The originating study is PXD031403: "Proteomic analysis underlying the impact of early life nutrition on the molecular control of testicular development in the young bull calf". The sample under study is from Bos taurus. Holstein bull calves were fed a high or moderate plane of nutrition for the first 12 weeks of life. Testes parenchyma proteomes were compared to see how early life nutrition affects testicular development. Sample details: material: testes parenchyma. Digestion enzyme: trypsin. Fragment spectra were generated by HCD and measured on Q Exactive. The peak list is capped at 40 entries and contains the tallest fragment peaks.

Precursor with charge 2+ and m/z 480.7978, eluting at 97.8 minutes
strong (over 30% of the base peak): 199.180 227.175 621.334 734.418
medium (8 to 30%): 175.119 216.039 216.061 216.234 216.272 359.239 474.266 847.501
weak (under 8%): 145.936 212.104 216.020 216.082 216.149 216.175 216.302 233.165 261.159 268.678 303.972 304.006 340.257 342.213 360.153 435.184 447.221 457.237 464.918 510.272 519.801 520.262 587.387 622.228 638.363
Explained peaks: 175.119 = y1 +R, 359.239 = y3 +AL, 474.266 = y4 +D, 621.334 = y5 +F, 734.418 = y6 +L, 847.501 = y7 +L, 227.175 = b2 +LL, 340.257 = b3 +L, 342.213 = y3-NH3, 457.237 = y4-NH3, 199.180 = a2, 233.165 = int LF-CO, 261.159 = int LF, 447.221 = int LFDA
Peptide call: LLLFDALR (secure, 99%)
Mods: none
Explained intensity: 74%
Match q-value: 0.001
Neutral mass: 959.581 Da